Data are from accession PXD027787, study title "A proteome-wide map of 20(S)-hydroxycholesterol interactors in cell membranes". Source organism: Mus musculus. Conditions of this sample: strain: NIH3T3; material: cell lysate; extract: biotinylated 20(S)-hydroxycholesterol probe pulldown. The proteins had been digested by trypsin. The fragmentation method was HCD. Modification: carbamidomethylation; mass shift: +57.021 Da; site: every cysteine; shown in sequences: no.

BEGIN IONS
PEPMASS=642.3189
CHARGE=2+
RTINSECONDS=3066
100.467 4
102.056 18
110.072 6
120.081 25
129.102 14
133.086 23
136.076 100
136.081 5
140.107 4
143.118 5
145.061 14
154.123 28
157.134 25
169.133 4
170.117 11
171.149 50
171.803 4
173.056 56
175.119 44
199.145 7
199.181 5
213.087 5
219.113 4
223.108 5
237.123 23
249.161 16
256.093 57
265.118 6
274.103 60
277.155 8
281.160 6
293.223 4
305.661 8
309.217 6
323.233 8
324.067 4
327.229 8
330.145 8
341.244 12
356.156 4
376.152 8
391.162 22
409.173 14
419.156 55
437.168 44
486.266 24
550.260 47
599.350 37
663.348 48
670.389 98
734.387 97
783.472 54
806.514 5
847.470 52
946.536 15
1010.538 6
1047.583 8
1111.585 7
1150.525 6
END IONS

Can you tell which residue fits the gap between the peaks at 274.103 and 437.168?
Gap of 163.065 observed, consistent with residue mass 163.063 for tyrosine (Y).

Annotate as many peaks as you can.
175.119 [y1 +R], 663.348 [y5], 734.387 [y6 +A], 1010.538 [y8 +YL], 1111.585 [y9 +T], 173.056 [b1 +[Carbamyl]-E], 274.103 [b2 +T], 437.168 [b3 +Y], 486.266 [y4-CH4SO], 599.350 [y5-CH4SO], 670.389 [y6-CH4SO], 783.472 [y7-CH4SO], 946.536 [y8-CH4SO], 1047.583 [y9-CH4SO], 256.093 [b2-H2O], 419.156 [b3-H2O], 145.061 [a1], 409.173 [a3], 237.123 [internal TY-CO], 249.161 [internal YL-CO], 265.118 [internal TY], 277.155 [internal YL], 376.152 [internal LM[Oxidation]D], 102.056 [immonium E], 136.076 [immonium Y]

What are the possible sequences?
1) [Carbamyl]-ETYLAILM[Oxidation]DR (90%)